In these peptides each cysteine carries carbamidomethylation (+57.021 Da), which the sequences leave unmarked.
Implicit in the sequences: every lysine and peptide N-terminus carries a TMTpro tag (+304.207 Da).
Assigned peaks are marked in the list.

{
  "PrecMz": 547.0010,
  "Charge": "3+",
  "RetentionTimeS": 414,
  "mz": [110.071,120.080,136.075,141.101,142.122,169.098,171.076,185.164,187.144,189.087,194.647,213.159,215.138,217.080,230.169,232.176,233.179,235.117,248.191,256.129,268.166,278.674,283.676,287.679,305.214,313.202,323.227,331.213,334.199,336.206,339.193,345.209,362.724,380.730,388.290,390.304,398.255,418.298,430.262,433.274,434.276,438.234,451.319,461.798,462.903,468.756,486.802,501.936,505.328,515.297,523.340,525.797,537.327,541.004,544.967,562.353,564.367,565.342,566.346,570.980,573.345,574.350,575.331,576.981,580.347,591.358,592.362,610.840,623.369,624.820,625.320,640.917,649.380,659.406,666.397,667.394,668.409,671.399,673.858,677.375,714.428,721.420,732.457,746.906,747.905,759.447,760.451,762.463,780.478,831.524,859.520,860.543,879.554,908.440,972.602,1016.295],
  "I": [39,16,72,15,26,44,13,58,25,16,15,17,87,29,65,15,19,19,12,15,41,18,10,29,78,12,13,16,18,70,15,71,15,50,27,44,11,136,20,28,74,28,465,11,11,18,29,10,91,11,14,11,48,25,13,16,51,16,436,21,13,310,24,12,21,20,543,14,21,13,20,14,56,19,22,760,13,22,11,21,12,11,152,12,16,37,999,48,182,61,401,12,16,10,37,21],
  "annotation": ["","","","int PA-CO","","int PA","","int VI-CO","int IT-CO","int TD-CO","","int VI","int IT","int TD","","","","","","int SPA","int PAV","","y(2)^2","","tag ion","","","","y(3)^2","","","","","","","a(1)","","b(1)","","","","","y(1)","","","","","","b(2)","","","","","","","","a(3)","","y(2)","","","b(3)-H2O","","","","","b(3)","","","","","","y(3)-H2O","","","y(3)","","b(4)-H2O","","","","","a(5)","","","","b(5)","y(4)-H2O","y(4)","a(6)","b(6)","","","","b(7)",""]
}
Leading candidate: LSSPAVITDK [secure]
Modified residues: only the fixed ones
Formula: C61[13C]14H129N13[15N]4O22
Monoisotopic mass: 1637.9849 Da
Matched intensity: 78%
Protein match: Plasminogen (PLG, P00747)
Protein positions: 671-680
Protein's organism: Homo sapiens

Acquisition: The sample derives from Homo sapiens. Digestion enzyme: trypsin. Fragmentation was carried out by HCD, with Orbitrap Astral as the instrument.